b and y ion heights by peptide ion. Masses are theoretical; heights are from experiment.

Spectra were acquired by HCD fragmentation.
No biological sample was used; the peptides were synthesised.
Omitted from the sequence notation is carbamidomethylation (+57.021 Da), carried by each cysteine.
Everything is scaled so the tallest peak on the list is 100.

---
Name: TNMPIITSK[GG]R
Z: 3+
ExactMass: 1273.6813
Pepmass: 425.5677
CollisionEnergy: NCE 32
mz_array: [175.119, 216.098, 303.172, 347.138, 417.257, 444.191, 464.782, 504.289, 557.275, 587.324, 605.337, 718.421, 831.505, 928.557]
intensity_array: [16, 45, 2, 13, 7, 8, 5, 31, 8, 11, 100, 51, 12, 9]
assignment: ["y1", "b2", "y4 2+", "b3", "y2", "b4", "y7 2+", "y3", "b5", "y9 2+", "y4", "y5", "y6", "y7"]

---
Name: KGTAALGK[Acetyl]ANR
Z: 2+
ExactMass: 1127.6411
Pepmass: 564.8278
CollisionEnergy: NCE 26
mz_array: [175.119, 186.124, 287.171, 289.162, 358.208, 360.199, 429.246, 500.780, 530.305, 542.330, 587.326, 599.351, 700.410, 769.457, 771.447, 842.484, 943.532, 1000.553]
intensity_array: [9, 16, 8, 5, 14, 12, 18, 4, 5, 41, 86, 3, 62, 7, 53, 34, 31, 100]
assignment: ["y1", "b2", "b3", "y2", "b4", "y3", "b5", "y10 2+", "y4", "b6", "y5", "b7", "y6", "b8", "y7", "y8", "y9", "y10"]

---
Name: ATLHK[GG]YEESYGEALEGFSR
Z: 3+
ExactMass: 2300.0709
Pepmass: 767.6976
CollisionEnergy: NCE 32
mz_array: [173.092, 175.119, 262.151, 409.219, 423.235, 466.241, 543.764, 587.280, 595.283, 665.373, 708.367, 761.844, 779.405, 828.436, 908.447, 957.479, 965.469, 1086.521, 1128.532, 1173.553, 1215.564, 1522.681]
intensity_array: [7, 14, 6, 5, 13, 60, 4, 7, 69, 10, 61, 4, 72, 9, 26, 8, 100, 8, 24, 9, 12, 3]
assignment: ["b2", "y1", "y2", "y3", "b4", "y4", "b8 2+", "b9 2+", "y5", "b5", "y6", "b12 2+", "y7", "b6", "y8", "b7", "y9", "b8", "y10", "b9", "y11", "b12"]

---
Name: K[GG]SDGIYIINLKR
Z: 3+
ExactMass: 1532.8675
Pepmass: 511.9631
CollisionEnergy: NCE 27
mz_array: [175.119, 265.674, 303.214, 322.216, 330.177, 378.758, 389.690, 416.298, 445.204, 446.232, 460.290, 502.226, 502.774, 516.832, 530.341, 545.343, 602.856, 615.310, 643.425, 646.372, 756.509, 778.373, 891.457, 919.572, 1004.541, 1118.584]
intensity_array: [14, 7, 10, 28, 6, 15, 6, 14, 3, 4, 27, 9, 3, 3, 89, 11, 36, 52, 100, 36, 36, 80, 39, 23, 3, 3]
assignment: ["y1", "y4 2+", "y2", "y5 2+", "b2", "y6 2+", "b6 2+", "y3", "b3", "b7 2+", "y7 2+", "b4", "b8 2+", "y8 2+", "y4", "y9 2+", "y10 2+", "b5", "y5", "y11 2+", "y6", "b6", "b7", "y7", "b8", "b9"]

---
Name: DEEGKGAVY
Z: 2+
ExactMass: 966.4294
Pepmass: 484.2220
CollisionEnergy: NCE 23
mz_array: [182.081, 245.077, 281.150, 344.151, 362.187, 374.119, 393.685, 409.208, 426.709, 431.141, 537.303, 559.236, 594.325, 616.257, 687.294, 723.367, 786.363]
intensity_array: [100, 64, 17, 2, 2, 12, 6, 1, 2, 1, 2, 2, 37, 1, 29, 62, 70]
assignment: ["y1", "b2", "y2", "b7 2+", "y7 2+", "b3", "b8 2+", "y4", "y8 2+", "b4", "y5", "b5", "y6", "b6", "b7", "y7", "b8"]

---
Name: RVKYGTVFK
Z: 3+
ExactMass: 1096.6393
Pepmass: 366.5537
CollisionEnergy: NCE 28
mz_array: [147.113, 192.640, 197.128, 247.652, 256.177, 274.171, 294.181, 302.682, 353.206, 357.695, 384.272, 393.250, 402.740, 476.274, 494.297, 547.335, 551.319, 604.357, 705.404, 714.382, 804.473, 842.477]
intensity_array: [46, 2, 4, 2, 33, 35, 75, 9, 7, 6, 100, 23, 14, 9, 20, 8, 79, 11, 9, 17, 13, 2]
assignment: ["y1", "b3 2+", "y3 2+", "y4 2+", "b2", "b4 2+", "y2", "b5 2+", "b6 2+", "y6 2+", "b3", "y3", "b7 2+", "b8 2+", "y4", "b4", "y5", "b5", "b6", "y6", "b7", "y7"]

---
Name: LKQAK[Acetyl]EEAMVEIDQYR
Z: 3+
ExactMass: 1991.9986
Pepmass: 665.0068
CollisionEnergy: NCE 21
mz_array: [175.119, 242.186, 338.182, 347.680, 412.201, 435.240, 441.282, 461.735, 466.241, 470.759, 527.255, 536.279, 581.268, 585.813, 611.388, 650.334, 694.352, 706.876, 740.430, 764.390, 823.394, 828.419, 869.473, 909.951, 922.463, 940.510, 1053.503, 1071.550, 1124.541, 1170.619, 1299.661]
intensity_array: [5, 5, 8, 7, 5, 8, 1, 26, 11, 29, 11, 34, 55, 39, 7, 50, 56, 13, 3, 6, 100, 4, 7, 3, 47, 30, 16, 39, 4, 10, 7]
assignment: ["y1", "b2", "y2", "y5 2+", "y6 2+", "b7 2+", "b4", "y7 2+", "y3", "b8 2+", "y8 2+", "b9 2+", "y4", "b10 2+", "b5", "b11 2+", "y5", "b12 2+", "b6", "b13 2+", "y6", "b14 2+", "b7", "b15 2+", "y7", "b8", "y8", "b9", "y9", "b10", "b11"]

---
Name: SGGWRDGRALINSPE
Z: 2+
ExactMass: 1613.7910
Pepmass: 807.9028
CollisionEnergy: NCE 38
mz_array: [145.061, 148.060, 202.082, 245.113, 332.145, 388.162, 436.710, 472.228, 528.770, 544.263, 585.312, 642.334, 659.290, 672.356, 685.850, 734.376, 743.393, 956.516, 1071.543, 1169.617]
intensity_array: [4, 5, 6, 100, 17, 3, 14, 5, 9, 7, 7, 13, 22, 11, 7, 6, 21, 17, 9, 3]
assignment: ["b2", "y1", "b3", "y2", "y3", "b4", "b8 2+", "b9 2+", "b10 2+", "b5", "b11 2+", "b12 2+", "b6", "y6", "b13 2+", "b14 2+", "y7", "y9", "y10", "b11"]

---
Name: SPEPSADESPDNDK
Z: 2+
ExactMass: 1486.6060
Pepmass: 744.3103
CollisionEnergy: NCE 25
mz_array: [185.092, 314.135, 376.183, 587.747, 588.262, 652.268, 675.294, 700.794, 804.337, 900.358, 919.364, 990.401, 1077.433, 1174.486, 1303.528]
intensity_array: [22, 56, 6, 78, 33, 17, 17, 17, 11, 6, 17, 6, 11, 100, 11]
assignment: ["b2", "b3", "y3", "y11 2+", "y5", "y12 2+", "y6", "y13 2+", "y7", "b9", "y8", "y9", "y10", "y11", "y12"]